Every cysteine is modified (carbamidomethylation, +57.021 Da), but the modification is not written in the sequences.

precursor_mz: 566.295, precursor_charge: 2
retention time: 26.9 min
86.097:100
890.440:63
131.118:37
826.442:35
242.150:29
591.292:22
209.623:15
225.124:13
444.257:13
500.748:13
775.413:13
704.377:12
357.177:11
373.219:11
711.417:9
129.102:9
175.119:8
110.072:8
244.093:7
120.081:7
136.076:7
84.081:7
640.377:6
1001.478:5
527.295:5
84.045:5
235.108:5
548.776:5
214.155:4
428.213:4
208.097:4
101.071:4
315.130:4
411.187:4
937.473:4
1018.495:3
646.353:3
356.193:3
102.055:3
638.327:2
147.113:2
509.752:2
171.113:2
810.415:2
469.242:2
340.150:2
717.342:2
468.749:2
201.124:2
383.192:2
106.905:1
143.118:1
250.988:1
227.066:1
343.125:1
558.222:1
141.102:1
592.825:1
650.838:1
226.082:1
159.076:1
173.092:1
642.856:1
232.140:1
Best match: LQDAIM(+15.99)APTR (prob. 99%)
PTMs: oxidation on M6 | Monoisotopic mass: 1130.5754 Da | Share of listed intensity explained: 74% | Bond coverage: 8 of 9 | Protein: Phosphoribosylformylglycinamidine cyclo-ligase (purM, Q0K769) | Organism: Cupriavidus necator | Precursor neutral mass: 1130.575 Da
What each peak is:
- immonium Q-NH3, 84.045
- immonium L/I, 86.097
- immonium Q, 101.071
- y(1), 175.119
- a(2), 214.155
- b(2)-NH3, 225.124
- b(2), 242.150
- internal QD, 244.093
- internal QDA, 315.130
- b(3)-NH3, 340.150
- y(3)-NH3, 356.193
- b(3), 357.177
- y(3), 373.219
- b(4)-NH3, 411.187
- b(4), 428.213
- y(4), 444.257
- y(9)-H2O^2, 500.748
- y(9)^2, 509.752
- y(5)-CH4SO, 527.295
- y(5), 591.292
- y(6)-CH4SO, 640.377
- y(6), 704.377
- y(7)-CH4SO, 711.417
- y(7), 775.413
- y(8)-CH4SO, 826.442
- y(8), 890.440
- y(9)-NH3, 1001.478
- y(9), 1018.495

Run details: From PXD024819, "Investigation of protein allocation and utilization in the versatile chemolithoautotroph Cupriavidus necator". The sample under study is from Cupriavidus necator H16. Digestion of the proteins employed trypsin. Tandem mass spectra were obtained on Q Exactive HF by means of HCD fragmentation.